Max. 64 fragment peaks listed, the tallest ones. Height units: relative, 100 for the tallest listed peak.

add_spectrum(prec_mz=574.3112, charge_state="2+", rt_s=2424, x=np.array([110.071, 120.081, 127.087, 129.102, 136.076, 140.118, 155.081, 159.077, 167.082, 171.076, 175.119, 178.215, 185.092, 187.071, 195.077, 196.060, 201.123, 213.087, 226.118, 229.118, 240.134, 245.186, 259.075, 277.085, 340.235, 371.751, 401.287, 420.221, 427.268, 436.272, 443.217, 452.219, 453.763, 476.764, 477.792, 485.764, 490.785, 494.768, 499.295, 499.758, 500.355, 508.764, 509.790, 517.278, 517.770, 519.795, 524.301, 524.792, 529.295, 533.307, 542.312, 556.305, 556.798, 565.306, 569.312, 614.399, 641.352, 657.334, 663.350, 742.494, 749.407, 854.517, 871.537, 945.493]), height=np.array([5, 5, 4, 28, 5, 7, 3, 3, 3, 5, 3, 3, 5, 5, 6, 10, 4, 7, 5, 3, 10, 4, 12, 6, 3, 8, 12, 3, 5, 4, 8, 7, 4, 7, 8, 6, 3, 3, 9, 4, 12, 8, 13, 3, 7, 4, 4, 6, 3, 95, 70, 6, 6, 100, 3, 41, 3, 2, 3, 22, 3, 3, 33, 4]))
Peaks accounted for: 213.087 b2-CH4SO, 245.186 y2, 259.075 b2-H2O, 277.085 b2, 371.751 y6++, 401.287 y3, 427.268 y7-H2O++, 436.272 y7++, 443.217 b7-H2O++, 452.219 b7++, 477.792 y8-CH4SO++, 499.758 b8-H2O++, 500.355 y4, 508.764 b8++, 509.790 y8++, 542.312 precursor-CH4SO++, 565.306 precursor-H2O++, 614.399 y5, 742.494 y6, 854.517 y7-NH3, 871.537 y7
Proposed peptides:
- EM[Oxidation]EKNVRLL (near certain)
Mods: oxidation on M2
Formula: C48H86N14O16S
Precursor mass error: +1.0 ppm
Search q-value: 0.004
Protein: Docking protein 4 (DOK4, Q8TEW6)
Protein positions: 240-248

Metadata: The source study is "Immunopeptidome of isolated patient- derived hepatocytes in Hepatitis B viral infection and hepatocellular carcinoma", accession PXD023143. The sample derives from Homo sapiens. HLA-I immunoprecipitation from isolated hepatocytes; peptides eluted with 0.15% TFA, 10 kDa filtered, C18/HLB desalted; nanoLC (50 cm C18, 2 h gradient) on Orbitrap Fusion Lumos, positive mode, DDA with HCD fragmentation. Sample conditions: extract: HLA-I bound peptides (immunoprecipitation). The peptides under study were measured in the absence of a protease digestion step. Spectra from Orbitrap Fusion Lumos, fragmentation method HCD.